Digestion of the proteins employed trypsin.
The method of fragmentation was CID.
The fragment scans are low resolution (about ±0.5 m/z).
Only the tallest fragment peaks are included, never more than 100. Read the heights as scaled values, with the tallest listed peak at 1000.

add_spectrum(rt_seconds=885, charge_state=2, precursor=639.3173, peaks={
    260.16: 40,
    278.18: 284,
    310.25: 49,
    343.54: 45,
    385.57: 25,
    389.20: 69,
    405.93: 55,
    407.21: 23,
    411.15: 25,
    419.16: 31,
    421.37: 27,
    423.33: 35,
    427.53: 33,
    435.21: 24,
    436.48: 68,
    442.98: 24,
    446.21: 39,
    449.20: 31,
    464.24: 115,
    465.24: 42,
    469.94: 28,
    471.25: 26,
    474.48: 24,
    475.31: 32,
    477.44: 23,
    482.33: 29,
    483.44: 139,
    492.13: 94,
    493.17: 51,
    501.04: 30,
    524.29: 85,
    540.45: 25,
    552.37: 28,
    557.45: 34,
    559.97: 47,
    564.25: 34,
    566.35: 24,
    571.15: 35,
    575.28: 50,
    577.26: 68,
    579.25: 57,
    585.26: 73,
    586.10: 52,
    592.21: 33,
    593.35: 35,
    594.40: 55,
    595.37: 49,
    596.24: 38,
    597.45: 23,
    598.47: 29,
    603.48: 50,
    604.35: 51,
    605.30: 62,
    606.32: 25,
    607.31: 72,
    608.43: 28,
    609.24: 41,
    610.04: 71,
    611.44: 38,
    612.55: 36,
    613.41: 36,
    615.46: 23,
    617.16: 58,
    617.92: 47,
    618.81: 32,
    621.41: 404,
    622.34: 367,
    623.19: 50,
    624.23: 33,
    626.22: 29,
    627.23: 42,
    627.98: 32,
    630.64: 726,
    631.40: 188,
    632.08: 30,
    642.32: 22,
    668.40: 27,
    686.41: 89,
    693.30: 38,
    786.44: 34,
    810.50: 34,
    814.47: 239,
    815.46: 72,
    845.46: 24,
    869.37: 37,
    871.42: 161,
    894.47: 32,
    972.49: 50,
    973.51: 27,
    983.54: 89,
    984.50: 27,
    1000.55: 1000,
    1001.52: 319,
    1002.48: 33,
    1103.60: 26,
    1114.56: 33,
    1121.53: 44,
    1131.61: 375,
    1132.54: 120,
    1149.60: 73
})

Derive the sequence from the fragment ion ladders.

For precursor m/z 639.3173 and charge 2+: neutral mass 1276.620 Da.

y ladder (C-terminus first), start = water + proton (19.018):
y2 278.18: +259.16 = maybe C(+57.02) + V, or K/Q + M; order not shown
y3 407.21: +129.03 = E
y4 464.24: +57.03 = G
y6 693.30: +229.06 = maybe D + N, or K/Q + T; order not shown
y8 894.47: +201.17 = maybe N + S; order not shown
y10 1121.53: +227.06 = maybe A + R, or K/Q + V, or L/I + N; order not shown
Gap between the last y ion and the whole peptide (MH+): 156.10 = R

b series from the N-terminal end, starting value H+ (1.007):
b? 471.25: +470.24 = an open gap
b? 585.26: +114.01 = N
b? 686.41: +101.15 = T
b? 814.47: +128.06 = K/Q
b? 871.42: +56.95 = G
b? 1000.55: +129.13 = E
b? 1131.61: +131.06 = M
Last b ion to MH+ minus water: 128.01 = K/Q

Across the two ladders, b 471.25 to the complement of y 894.47: 87.09 = S

Partial sequence: R(227.06 Da)SNT(K/Q)GEM(K/Q).

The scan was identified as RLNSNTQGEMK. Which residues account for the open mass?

Gap 227.06 -> LN (227.127)
The peptide's calculated mass is 1276.619 Da.

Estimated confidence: 99%
Assignments: 260.16 (y2-H2O) | 278.18 (y2) | 389.20 (y3-H2O) | 407.21 (y3) | 446.21 (y4-H2O) | 464.24 (y4) | 465.24 (y4 iso1) | 471.25 (b4) | 575.28 (y5-NH3) | 585.26 (b5) | 630.64 (parent-H2O++) | 668.40 (b6-H2O) | 686.41 (b6) | 693.30 (y6) | 814.47 (b7) | 815.46 (b7 iso1) | 871.42 (b8) | 894.47 (y8) | 983.54 (b9-NH3) | 984.50 (b9-NH3 iso1) | 1000.55 (b9) | 1001.52 (b9 iso1) | 1114.56 (b10-NH3) | 1121.53 (y10) | 1131.61 (b10) | 1132.54 (b10 iso1)